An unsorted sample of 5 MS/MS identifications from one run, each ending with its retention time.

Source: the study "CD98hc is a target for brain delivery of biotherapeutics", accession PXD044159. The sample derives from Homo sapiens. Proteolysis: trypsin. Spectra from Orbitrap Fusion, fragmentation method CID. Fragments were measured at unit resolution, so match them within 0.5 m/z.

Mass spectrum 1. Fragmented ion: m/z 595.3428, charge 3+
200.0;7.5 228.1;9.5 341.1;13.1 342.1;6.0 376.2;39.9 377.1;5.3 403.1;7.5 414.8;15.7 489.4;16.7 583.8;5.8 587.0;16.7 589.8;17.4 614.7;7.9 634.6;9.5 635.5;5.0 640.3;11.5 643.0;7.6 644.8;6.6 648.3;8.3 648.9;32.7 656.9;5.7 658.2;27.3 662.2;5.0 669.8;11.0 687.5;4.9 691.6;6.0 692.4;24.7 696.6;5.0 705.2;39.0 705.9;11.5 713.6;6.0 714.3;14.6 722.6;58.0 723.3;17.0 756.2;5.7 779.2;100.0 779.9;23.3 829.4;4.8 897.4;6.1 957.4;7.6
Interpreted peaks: y1 +K(tmt) at 376.2; y2 +I at 489.4; y5 2+ +PEL at 414.8; y8 2+ +YHV at 614.7; y9 2+ +S at 658.2; y10 2+ +E at 722.6; y11 2+ +L at 779.2; b2 +NL at 228.1; b3 +L at 341.1; b11 2+ at 648.3; b12 2+ +I at 705.2; a2 at 200.0; y1 isotope at 377.1
Hits:
1. NLLESYHVPELIK(tmt) (prob. 99%)
Retention time: 122.4 min

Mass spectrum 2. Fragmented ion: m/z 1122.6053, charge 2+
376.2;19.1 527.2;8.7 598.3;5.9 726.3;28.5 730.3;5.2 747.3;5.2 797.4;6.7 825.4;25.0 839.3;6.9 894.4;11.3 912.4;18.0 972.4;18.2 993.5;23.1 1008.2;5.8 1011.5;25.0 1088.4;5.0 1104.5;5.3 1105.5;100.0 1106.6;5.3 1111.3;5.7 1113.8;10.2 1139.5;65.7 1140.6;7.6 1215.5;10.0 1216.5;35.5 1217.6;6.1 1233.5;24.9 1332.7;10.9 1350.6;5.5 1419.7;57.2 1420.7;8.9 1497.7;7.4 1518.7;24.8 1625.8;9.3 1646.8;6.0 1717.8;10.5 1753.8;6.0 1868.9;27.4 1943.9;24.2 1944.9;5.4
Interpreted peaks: y1 +K(tmt) at 376.2; y4 +QQD at 747.3; y7 +PNF at 1105.5; y8 +Q at 1233.5; y9 +V at 1332.7; y10 +S at 1419.7; y11 +V at 1518.7; y12 +Q at 1646.8; y13 +A at 1717.8; y15 +PE at 1943.9; y15 2+ at 972.4; b3 +(tmt)-APE at 527.2; b4 +A at 598.3; b5 +Q at 726.3; b6 +V at 825.4; b7 +S at 912.4; b8 +V at 1011.5; b9 +Q at 1139.5; b11 +PN at 1350.6; b12 +F at 1497.7; b13 +Q at 1625.8; b14 +Q at 1753.8; b15 +D at 1868.9; y4-NH3 at 730.3; y7-NH3 at 1088.4; y8-H2O at 1215.5; y8-NH3 at 1216.5; b8-H2O at 993.5; a6 at 797.4; y5 or b7-H2O at 894.4; precursor-H2O 2+ at 1113.8; y7 isotope at 1106.6; b9 isotope at 1140.6; y8-NH3 isotope at 1217.6; y10 isotope at 1420.7; y15 isotope at 1944.9
Hits:
1. (tmt)-APEAQVSVQPNFQQDK(tmt) (prob. 99%)
Retention time: 79.0 min

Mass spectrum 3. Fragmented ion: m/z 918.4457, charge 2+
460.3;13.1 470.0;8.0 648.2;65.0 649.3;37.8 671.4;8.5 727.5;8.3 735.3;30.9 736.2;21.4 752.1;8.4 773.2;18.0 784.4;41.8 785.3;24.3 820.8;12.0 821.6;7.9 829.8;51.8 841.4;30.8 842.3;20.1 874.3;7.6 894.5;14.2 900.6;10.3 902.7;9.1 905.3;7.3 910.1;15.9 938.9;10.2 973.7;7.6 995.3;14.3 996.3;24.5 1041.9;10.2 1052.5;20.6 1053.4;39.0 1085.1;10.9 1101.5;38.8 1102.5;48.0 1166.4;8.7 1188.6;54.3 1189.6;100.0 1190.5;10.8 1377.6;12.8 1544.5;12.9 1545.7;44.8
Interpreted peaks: y5 at 648.2; y6 +S at 735.3; y8 +PY at 995.3; y9 +G at 1052.5; b2 +(tmt)-ET at 460.3; b4 +PN at 671.4; b5 +L at 784.4; b6 +G at 841.4; b8 +PY at 1101.5; b9 +S at 1188.6; b5 isotope at 785.3; b6 isotope at 842.3
Hits:
1. (tmt)-ETPNLGPYSPC(cam)VLC(cam) (prob. 99%)
Retention time: 134.9 min

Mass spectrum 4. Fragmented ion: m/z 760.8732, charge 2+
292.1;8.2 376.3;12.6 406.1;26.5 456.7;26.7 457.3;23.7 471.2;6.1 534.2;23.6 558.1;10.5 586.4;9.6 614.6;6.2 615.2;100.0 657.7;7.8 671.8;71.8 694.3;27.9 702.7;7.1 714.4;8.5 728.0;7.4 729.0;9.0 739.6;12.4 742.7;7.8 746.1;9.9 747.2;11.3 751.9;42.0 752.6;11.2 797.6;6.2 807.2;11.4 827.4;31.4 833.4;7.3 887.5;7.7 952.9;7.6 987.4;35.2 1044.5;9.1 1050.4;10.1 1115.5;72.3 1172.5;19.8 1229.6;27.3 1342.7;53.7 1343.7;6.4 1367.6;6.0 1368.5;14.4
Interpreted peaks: y2 +LC(cam) at 292.1; y4 +GG at 406.1; y6 +GA at 534.2; y7 +C(cam) at 694.3; y8 +L at 807.2; y10 +DQ at 1050.4; b3 +(tmt)-GAL at 471.2; b4 +D at 586.4; b5 +Q at 714.4; b6 +L at 827.4; b7 +C(cam) at 987.4; b8 +G at 1044.5; b9 +A at 1115.5; b10 +G at 1172.5; b11 +G at 1229.6; b12 +L at 1342.7; precursor-H2O 2+ at 751.9; precursor-NH3 2+ at 752.6; b12 isotope at 1343.7
Hits:
1. (tmt)-GALDQLC(cam)GAGGLC(cam) (prob. 99%)
Retention time: 115.9 min

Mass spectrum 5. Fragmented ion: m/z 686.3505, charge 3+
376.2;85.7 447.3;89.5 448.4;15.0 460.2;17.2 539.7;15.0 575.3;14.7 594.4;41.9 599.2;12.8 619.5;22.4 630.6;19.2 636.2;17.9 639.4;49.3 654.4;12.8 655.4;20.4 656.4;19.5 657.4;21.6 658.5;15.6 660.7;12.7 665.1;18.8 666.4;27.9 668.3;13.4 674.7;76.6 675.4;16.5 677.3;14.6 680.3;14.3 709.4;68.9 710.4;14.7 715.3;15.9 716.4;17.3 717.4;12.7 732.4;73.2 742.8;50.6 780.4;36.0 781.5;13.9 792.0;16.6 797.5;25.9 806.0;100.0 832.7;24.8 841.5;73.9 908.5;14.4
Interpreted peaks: y1 +K(tmt) at 376.2; y2 +A at 447.3; y3 +F at 594.4; y4 +D at 709.4; y5 +A at 780.4; y6 +Q at 908.5; y10 2+ at 654.4; b6 at 636.2; b10 2+ at 539.7; b11 2+ +A at 575.3; b12 2+ +Q at 639.4; b13 2+ +A at 674.7; b14 2+ +D at 732.4; b15 2+ +F at 806.0; b16 2+ +A at 841.5; precursor-H2O 3+ at 680.3; y2 isotope at 448.4; y4 isotope at 710.4; y5 isotope at 781.5
Hits:
1. AHAAVWNAQEAQADFAK(tmt) (prob. 99%)
Retention time: 61.1 min